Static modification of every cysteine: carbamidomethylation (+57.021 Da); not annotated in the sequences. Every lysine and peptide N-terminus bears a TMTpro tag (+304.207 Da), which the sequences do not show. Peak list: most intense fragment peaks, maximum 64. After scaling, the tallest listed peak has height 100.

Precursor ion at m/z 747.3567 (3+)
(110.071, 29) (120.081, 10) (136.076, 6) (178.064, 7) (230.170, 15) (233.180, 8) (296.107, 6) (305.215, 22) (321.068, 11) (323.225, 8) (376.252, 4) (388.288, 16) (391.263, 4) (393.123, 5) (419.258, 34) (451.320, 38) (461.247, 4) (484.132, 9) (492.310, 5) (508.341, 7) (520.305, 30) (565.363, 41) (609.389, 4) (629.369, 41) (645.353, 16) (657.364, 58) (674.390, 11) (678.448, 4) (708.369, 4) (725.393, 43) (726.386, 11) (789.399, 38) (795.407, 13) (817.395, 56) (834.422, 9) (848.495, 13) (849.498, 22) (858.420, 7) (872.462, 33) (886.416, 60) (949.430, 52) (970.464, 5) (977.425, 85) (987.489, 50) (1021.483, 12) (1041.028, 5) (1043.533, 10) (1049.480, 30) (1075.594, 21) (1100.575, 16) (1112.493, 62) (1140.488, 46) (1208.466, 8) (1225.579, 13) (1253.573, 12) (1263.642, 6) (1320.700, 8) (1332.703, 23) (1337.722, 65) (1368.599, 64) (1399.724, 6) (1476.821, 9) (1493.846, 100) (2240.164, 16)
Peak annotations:
451.320: y1
565.363: y2
725.393: y3
872.462: y4
987.489: y5
1100.575: y6
1263.642: y7
419.258: b1
520.305: b2
657.364: b3
817.395: b4
977.425: b5
1140.488: b6
1253.573: b7
1368.599: b8
708.369: y3-NH3
970.464: y5-NH3
391.263: a1
492.310: a2
629.369: a3
789.399: a4
949.430: a5
1112.493: a6
1225.579: a7
321.068: internal CC
484.132: internal CCY
110.071: H immonium
120.081: F immonium
136.076: Y immonium
305.215: whole tag
Match: NTHCCYIDFCNK
Est. probability: 0.99
Also possible: none in contention
Modifications: only the fixed ones; Calculated mass: 2239.0470 Da; Share of listed intensity explained: 62%; Backbone bonds with an ion: 11 of 11; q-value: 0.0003; Protein: Activin receptor type-1B (Acvr1b, P80202); Protein positions: 92-103; Species: Rattus norvegicus; Neutral mass: 2239.048 Da

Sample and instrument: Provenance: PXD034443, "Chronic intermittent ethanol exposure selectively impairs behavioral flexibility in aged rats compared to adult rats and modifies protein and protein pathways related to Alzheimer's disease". Sample from Rattus norvegicus. The sample: material: hippocampus; time: young adult (8 weeks old at start); tmt mix: ethanol gavage and water gavage rats; fraction: 4. Proteolysis: trypsin. Run on Q Exactive HF.